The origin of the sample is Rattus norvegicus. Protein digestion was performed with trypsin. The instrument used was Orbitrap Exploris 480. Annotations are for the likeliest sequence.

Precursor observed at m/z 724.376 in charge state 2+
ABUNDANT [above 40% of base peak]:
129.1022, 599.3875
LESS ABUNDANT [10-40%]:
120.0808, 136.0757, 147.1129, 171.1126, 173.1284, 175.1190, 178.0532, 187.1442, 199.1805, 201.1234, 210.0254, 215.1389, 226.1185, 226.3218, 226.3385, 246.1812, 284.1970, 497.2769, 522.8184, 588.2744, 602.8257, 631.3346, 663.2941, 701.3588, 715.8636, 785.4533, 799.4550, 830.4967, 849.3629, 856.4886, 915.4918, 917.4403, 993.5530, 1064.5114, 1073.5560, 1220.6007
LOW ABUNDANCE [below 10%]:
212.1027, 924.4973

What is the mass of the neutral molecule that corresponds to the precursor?
1446.737 Da, where the mass equals 2 times (m/z − 1.00728).

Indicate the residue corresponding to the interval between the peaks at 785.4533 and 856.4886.
Gap: 71.0353 | Match: alanine (A) | Residue mass: 71.0371

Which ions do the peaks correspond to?
y1+: 175.1190
y5+: 599.3875
y7+: 785.4533
y8+: 856.4886
y9+: 993.5530
y9++: 497.2769
y11++: 602.8257
y12++: 631.3346
b6+: 663.2941
b8+: 849.3629
prec-NH3++: 715.8636

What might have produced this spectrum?
WGPNHAADPIITR [confident]

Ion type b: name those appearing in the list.
b6 and b8.